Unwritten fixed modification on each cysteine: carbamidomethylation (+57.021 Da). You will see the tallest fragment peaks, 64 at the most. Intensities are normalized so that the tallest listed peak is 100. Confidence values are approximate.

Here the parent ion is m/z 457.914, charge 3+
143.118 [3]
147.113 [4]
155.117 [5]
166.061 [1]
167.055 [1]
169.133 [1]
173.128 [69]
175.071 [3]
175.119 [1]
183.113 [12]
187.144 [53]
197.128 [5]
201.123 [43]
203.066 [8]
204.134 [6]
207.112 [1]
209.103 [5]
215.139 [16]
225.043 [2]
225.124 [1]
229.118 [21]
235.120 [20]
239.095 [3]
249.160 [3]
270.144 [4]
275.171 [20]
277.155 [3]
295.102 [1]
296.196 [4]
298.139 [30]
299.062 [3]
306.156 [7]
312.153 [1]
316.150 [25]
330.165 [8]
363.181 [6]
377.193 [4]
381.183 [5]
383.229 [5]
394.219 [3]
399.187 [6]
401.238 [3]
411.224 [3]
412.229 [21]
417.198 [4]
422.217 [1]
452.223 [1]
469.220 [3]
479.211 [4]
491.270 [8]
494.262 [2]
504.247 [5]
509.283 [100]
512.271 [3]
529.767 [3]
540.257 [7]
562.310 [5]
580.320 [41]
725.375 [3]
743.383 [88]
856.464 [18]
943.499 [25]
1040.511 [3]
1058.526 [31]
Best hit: VTLDSLYAPHAGK (0.99)
PTMs: none; Molecular formula: C62H98N16O19; Explained intensity: 89%; Cleavages seen: 11 of 12; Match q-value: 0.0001; Protein's organism: Caenorhabditis elegans; Neutral mass: 1370.720 Da; Stretches of unproven order: V1-T2
Interpreted peaks:
143.118 [3] <none>
147.113 [4] <y1>
155.117 [5] <none>
166.061 [1] <none>
167.055 [1] <none>
169.133 [1] <none>
173.128 [69] <a2>
175.071 [3] <internal DS-28>
175.119 [1] <none>
183.113 [12] <b2-18>
187.144 [53] <internal TL-28>
197.128 [5] <internal TL-18>
201.123 [43] <b2>
203.066 [8] <internal DS>
204.134 [6] <y2>
207.112 [1] <none>
209.103 [5] <internal HA>
215.139 [16] <internal TL>
225.043 [2] <none>
225.124 [1] <none>
229.118 [21] <internal LD>
235.120 [20] <internal PH>
239.095 [3] <none>
249.160 [3] <internal LY-28>
270.144 [4] <none>
275.171 [20] <y3>
277.155 [3] <internal LY>
295.102 [1] <none>
296.196 [4] <b3-18>
298.139 [30] <internal LDS-18>
299.062 [3] <none>
306.156 [7] <internal APH>
312.153 [1] <internal TLD-18>
316.150 [25] <internal LDS>
330.165 [8] <internal TLD>
363.181 [6] <none>
377.193 [4] <internal APHA>
381.183 [5] <none>
383.229 [5] <none>
394.219 [3] <y4-18>
399.187 [6] <none>
401.238 [3] <none>
411.224 [3] <b4-18>
412.229 [21] <y4>
417.198 [4] <internal TLDS>
422.217 [1] <none>
452.223 [1] <none>
469.220 [3] <internal YAPH>
479.211 [4] <internal DSLY>
491.270 [8] <none>
494.262 [2] <none>
504.247 [5] <none>
509.283 [100] <y5>
512.271 [3] <none>
529.767 [3] <y10^2>
540.257 [7] <none>
562.310 [5] <none>
580.320 [41] <y6>
725.375 [3] <none>
743.383 [88] <y7>
856.464 [18] <y8>
943.499 [25] <y9>
1040.511 [3] <y10-18>
1058.526 [31] <y10>

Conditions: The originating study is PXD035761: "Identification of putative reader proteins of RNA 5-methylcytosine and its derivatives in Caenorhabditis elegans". The sample analysed here came from Caenorhabditis elegans. Sample details: material: whole worm lysate, RNA bait pulldown; time: gravid adult; medium: NGM plates with E. coli HB101. Proteolysis was carried out with trypsin. Note that the instrument was Q Exactive. Fragment m/z values are singly charged equivalents where a charge could be assigned, and as recorded otherwise.